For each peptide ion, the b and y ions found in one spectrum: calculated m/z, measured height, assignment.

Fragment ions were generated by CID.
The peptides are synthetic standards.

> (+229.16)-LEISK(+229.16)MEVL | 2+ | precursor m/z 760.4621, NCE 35
    (231.170, 10) <y(2)>
    (343.254, 70) <b(1)>
    (472.297, 150) <b(2)>
    (515.339, 50) <b(5)(2+)>
    (580.859, 170) <b(6)(2+)>
    (585.381, 70) <b(3)>
    (645.381, 999) <b(7)(2+)>
    (672.413, 40) <b(4)>
    (848.511, 20) <y(5)>
    (935.543, 60) <y(6)>
    (1048.627, 50) <y(7)>
    (1160.711, 30) <b(6)>
    (1177.670, 30) <y(8)>

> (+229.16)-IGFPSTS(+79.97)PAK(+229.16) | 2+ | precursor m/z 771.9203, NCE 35
    (343.254, 360) <b(1)>
    (376.276, 619) <y(1)>
    (400.276, 80) <b(2)>
    (447.313, 250) <y(2)>
    (498.752, 30) <y(7)(2+)>
    (544.366, 999) <y(3)>
    (547.344, 370) <b(3)>
    (572.286, 120) <y(8)(2+)>
    (600.797, 60) <y(9)(2+)>
    (644.397, 140) <b(4)>
    (711.364, 80) <y(4)>
    (812.412, 40) <y(5)>
    (832.477, 70) <b(6)>
    (899.444, 120) <y(6)>
    (996.496, 130) <y(7)>
    (999.475, 470) <b(7)>
    (1143.565, 20) <y(8)>
    (1167.565, 150) <b(9)>
    (1200.586, 120) <y(9)>

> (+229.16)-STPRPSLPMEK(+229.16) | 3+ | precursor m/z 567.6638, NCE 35
    (317.202, 96) <b(1)>
    (336.206, 519) <b(4)(2+)>
    (367.209, 461) <y(4)(2+)>
    (376.276, 538) <y(1)>
    (418.250, 269) <b(2)>
    (423.751, 58) <y(5)(2+)>
    (428.248, 211) <b(6)(2+)>
    (467.267, 135) <y(6)(2+)>
    (484.790, 423) <b(7)(2+)>
    (505.318, 480) <y(2)>
    (515.303, 173) <b(3)>
    (533.316, 250) <b(8)(2+)>
    (593.844, 38) <y(8)(2+)>
    (598.837, 96) <b(9)(2+)>
    (636.359, 250) <y(3)>
    (642.371, 269) <y(9)(2+)>
    (671.404, 77) <b(4)>
    (692.895, 211) <y(10)(2+)>
    (733.412, 999) <y(4)>
    (846.496, 58) <y(5)>
    (933.528, 38) <y(6)>
    (968.573, 58) <b(7)>
    (1030.580, 211) <y(7)>

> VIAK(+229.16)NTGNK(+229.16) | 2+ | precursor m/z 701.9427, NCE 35
    (376.276, 312) <y(1)>
    (378.252, 62) <b(5)(2+)>
    (381.719, 62) <y(5)(2+)>
    (490.319, 94) <y(2)>
    (514.309, 187) <b(8)(2+)>
    (547.340, 250) <y(3)>
    (560.348, 468) <y(6)(2+)>
    (595.867, 999) <y(7)(2+)>
    (641.455, 343) <b(4)>
    (648.388, 187) <y(4)>
    (652.409, 156) <y(8)(2+)>
    (755.498, 94) <b(5)>
    (762.431, 219) <y(5)>
    (856.545, 125) <b(6)>
    (913.567, 156) <b(7)>
    (1027.610, 125) <b(8)>
    (1190.726, 94) <y(7)>

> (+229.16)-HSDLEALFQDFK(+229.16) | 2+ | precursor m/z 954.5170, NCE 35
    (367.229, 120) <b(1)>
    (376.276, 140) <y(1)>
    (441.730, 20) <b(6)(2+)>
    (454.261, 60) <b(2)>
    (523.344, 999) <y(2)>
    (569.288, 859) <b(3)>
    (638.371, 150) <y(3)>
    (682.372, 150) <b(4)>
    (766.430, 200) <y(4)>
    (811.415, 460) <b(5)>
    (882.452, 370) <b(6)>
    (913.498, 430) <y(5)>
    (995.536, 360) <b(7)>
    (1026.582, 230) <y(6)>
    (1097.619, 440) <y(7)>
    (1142.604, 200) <b(8)>
    (1226.662, 180) <y(8)>
    (1270.663, 130) <b(9)>
    (1339.746, 669) <y(9)>
    (1385.690, 709) <b(10)>
    (1454.773, 100) <y(10)>
    (1532.758, 80) <b(11)>
    (1541.805, 210) <y(11)>

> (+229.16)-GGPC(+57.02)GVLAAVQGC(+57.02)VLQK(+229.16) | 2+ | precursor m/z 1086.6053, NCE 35
    (376.276, 330) <y(1)>
    (441.266, 20) <b(3)>
    (504.334, 210) <y(2)>
    (601.297, 110) <b(4)>
    (616.355, 30) <y(9)(2+)>
    (617.418, 240) <y(3)>
    (658.318, 260) <b(5)>
    (716.487, 130) <y(4)>
    (757.386, 599) <b(6)>
    (757.950, 220) <y(12)(2+)>
    (786.461, 20) <y(13)(2+)>
    (870.471, 799) <b(7)>
    (876.517, 180) <y(5)>
    (915.002, 30) <y(15)(2+)>
    (933.539, 789) <y(6)>
    (941.508, 999) <b(8)>
    (943.513, 80) <y(16)(2+)>
    (1012.545, 909) <b(9)>
    (1061.598, 679) <y(7)>
    (1111.613, 739) <b(10)>
    (1160.666, 619) <y(8)>
    (1231.703, 609) <y(9)>
    (1239.672, 420) <b(11)>
    (1296.693, 150) <b(12)>
    (1302.740, 579) <y(10)>
    (1415.824, 689) <y(11)>
    (1456.724, 180) <b(13)>
    (1514.893, 100) <y(12)>
    (1555.792, 200) <b(14)>
    (1571.914, 100) <y(13)>
    (1668.876, 180) <b(15)>
    (1796.935, 220) <b(16)>
    (1828.997, 50) <y(15)>
    (1886.019, 70) <y(16)>

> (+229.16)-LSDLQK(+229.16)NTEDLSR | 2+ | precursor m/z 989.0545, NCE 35
    (343.254, 71) <b(1)>
    (360.680, 24) <y(6)(2+)>
    (375.235, 476) <y(3)>
    (430.286, 262) <b(2)>
    (490.262, 190) <y(4)>
    (545.313, 642) <b(3)>
    (658.397, 71) <b(4)>
    (660.359, 48) <y(9)(2+)>
    (716.901, 999) <y(10)(2+)>
    (720.352, 95) <y(6)>
    (744.427, 71) <b(9)(2+)>
    (774.415, 71) <y(11)(2+)>
    (786.456, 95) <b(5)>
    (801.941, 380) <b(10)(2+)>
    (817.931, 143) <y(12)(2+)>
    (834.395, 143) <y(7)>
    (858.483, 119) <b(11)(2+)>
    (901.999, 238) <b(12)(2+)>
    (1143.714, 119) <b(6)>
    (1191.653, 143) <y(8)>
    (1257.757, 95) <b(7)>
    (1319.712, 71) <y(9)>
    (1358.804, 24) <b(8)>
    (1432.796, 619) <y(10)>
    (1487.847, 166) <b(9)>
    (1547.823, 48) <y(11)>
    (1602.874, 761) <b(10)>
    (1634.855, 143) <y(12)>
    (1715.958, 24) <b(11)>
    (1802.990, 95) <b(12)>

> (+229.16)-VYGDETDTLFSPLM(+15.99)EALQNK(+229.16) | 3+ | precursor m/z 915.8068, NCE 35
    (329.239, 70) <b(1)>
    (366.234, 46) <y(4)(2+)>
    (376.276, 465) <y(1)>
    (401.753, 12) <y(5)(2+)>
    (490.319, 674) <y(2)>
    (492.302, 81) <b(2)>
    (539.792, 35) <y(7)(2+)>
    (549.323, 23) <b(3)>
    (596.334, 35) <y(8)(2+)>
    (618.377, 616) <y(3)>
    (644.860, 801) <y(9)(2+)>
    (664.350, 70) <b(4)>
    (688.376, 779) <y(10)(2+)>
    (731.461, 441) <y(4)>
    (761.910, 139) <y(11)(2+)>
    (793.393, 221) <b(5)>
    (802.498, 372) <y(5)>
    (818.453, 128) <y(12)(2+)>
    (868.976, 128) <y(13)(2+)>
    (894.441, 999) <b(6)>
    (926.490, 58) <y(14)(2+)>
    (931.541, 232) <y(6)>
    (977.014, 23) <y(15)(2+)>
    (1009.468, 314) <b(7)>
    (1041.535, 58) <y(16)(2+)>
    (1078.576, 93) <y(7)>
    (1110.515, 197) <b(8)>
    (1127.559, 35) <y(18)(2+)>
    (1191.661, 81) <y(8)>
    (1209.091, 46) <y(19)(2+)>
    (1223.599, 500) <b(9)>
    (1288.713, 360) <y(9)>
    (1370.668, 883) <b(10)>
    (1375.745, 256) <y(10)>
    (1457.700, 569) <b(11)>
    (1522.814, 70) <y(11)>
    (1667.837, 58) <b(13)>

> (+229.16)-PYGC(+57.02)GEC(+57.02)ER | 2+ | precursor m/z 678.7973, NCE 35
    (304.162, 50) <y(2)>
    (325.632, 20) <y(5)(2+)>
    (327.223, 40) <b(1)>
    (405.647, 30) <y(6)(2+)>
    (434.158, 80) <y(7)(2+)>
    (464.192, 589) <y(3)>
    (490.286, 490) <b(2)>
    (547.308, 300) <b(3)>
    (593.235, 230) <y(4)>
    (650.256, 410) <y(5)>
    (707.338, 330) <b(4)>
    (764.360, 220) <b(5)>
    (810.287, 190) <y(6)>
    (867.308, 480) <y(7)>
    (893.402, 999) <b(6)>
    (1030.372, 160) <y(8)>
    (1053.433, 230) <b(7)>
    (1182.476, 569) <b(8)>